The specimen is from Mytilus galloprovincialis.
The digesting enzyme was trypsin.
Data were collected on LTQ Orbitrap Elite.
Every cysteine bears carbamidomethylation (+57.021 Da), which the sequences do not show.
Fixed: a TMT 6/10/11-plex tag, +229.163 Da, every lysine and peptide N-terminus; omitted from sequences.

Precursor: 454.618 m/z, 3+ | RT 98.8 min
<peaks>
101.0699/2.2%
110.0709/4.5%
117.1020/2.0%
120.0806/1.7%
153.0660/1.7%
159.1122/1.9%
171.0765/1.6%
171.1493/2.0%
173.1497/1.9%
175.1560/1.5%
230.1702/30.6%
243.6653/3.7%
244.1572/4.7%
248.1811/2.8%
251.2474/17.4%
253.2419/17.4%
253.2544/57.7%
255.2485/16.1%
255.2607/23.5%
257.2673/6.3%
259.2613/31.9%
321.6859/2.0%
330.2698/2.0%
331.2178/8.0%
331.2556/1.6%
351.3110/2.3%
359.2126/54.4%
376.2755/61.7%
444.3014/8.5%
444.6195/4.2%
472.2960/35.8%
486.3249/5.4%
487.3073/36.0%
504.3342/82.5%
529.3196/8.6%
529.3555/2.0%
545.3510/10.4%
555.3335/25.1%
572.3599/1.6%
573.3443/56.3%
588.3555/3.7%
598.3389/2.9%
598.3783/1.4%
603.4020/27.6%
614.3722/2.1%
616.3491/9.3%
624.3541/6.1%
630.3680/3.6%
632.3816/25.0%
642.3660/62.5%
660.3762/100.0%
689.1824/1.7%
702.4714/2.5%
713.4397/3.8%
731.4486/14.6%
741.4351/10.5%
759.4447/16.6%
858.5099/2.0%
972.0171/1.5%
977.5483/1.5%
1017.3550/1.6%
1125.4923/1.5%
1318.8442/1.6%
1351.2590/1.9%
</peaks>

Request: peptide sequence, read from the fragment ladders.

Precursor: m/z 454.618; charge: 3+; neutral mass: 1360.832 Da.

Beginning at water plus a proton (19.018), read the y ions from the C-terminus:
y1 376.2755: +357.2577 = K(+229.16)
y2 504.3342: +128.0587 = Q
y3 603.4020: +99.0678 = V
y4 702.4714: +99.0694 = V
What is left from the last y ion to MH+: 659.37 = a gap of unknown composition

Take a proton (1.007) as the start and read the b series from the N-terminus:
b1 359.2126: +358.2053 = E with the terminal +229.16
b2 472.2960: +113.0834 = L/I
b3 573.3443: +101.0483 = T
b4 660.3762: +87.0319 = S
b5 759.4447: +99.0685 = V
b6 858.5099: +99.0652 = V
Step from the last b ion to MH+ less water: 485.32 = perhaps K(+229.16) + Q (order unknown)

ELTSVVQK, calculated mass 1360.833 Da, is the peptide that was matched. These steps cannot tell L from I.

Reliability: 99%
Fragment ions:
101.0699: imm(Q)
230.1702: tag ion
244.1572: y(2)-NH3^2
331.2178: a(1)
359.2126: b(1)
376.2755: y(1)
444.3014: a(2)
472.2960: b(2)
486.3249: y(2)-H2O
487.3073: y(2)-NH3
504.3342: y(2)
545.3510: a(3)
555.3335: b(3)-H2O
573.3443: b(3)
603.4020: y(3)
632.3816: a(4)
642.3660: b(4)-H2O
660.3762: b(4)
702.4714: y(4)
731.4486: a(5)
741.4351: b(5)-H2O
759.4447: b(5)
858.5099: b(6)